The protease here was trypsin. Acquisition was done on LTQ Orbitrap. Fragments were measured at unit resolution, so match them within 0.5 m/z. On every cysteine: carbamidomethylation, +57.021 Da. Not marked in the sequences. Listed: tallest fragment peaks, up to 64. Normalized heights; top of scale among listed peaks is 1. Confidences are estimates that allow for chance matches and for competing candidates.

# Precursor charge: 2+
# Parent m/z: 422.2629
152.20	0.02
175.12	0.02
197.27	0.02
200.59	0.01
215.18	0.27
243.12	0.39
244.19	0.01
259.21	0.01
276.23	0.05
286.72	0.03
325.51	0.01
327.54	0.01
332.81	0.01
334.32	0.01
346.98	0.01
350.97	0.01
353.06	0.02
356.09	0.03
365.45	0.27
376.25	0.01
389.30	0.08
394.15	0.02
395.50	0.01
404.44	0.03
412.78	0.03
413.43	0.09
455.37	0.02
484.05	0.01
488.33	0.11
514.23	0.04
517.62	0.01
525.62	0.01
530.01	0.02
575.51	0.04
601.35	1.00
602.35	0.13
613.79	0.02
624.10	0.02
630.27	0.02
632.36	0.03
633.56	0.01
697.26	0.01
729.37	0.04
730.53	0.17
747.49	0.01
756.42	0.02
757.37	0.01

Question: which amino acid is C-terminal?
Lysine, symbol K.

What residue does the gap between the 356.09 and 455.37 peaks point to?
The distance between the peaks is 99.28, which fits the residue mass of valine (V), 99.07.

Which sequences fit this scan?
IEIVLEK (confident, 99%)

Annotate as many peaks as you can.
276.23 y2 +EK
389.30 y3 +L
488.33 y4 +V
601.35 y5 +I
730.53 y6 +E
243.12 b2 +IE
356.09 b3 +I
455.37 b4 +V
215.18 a2
413.43 parent-H2O++
602.35 y5 M+1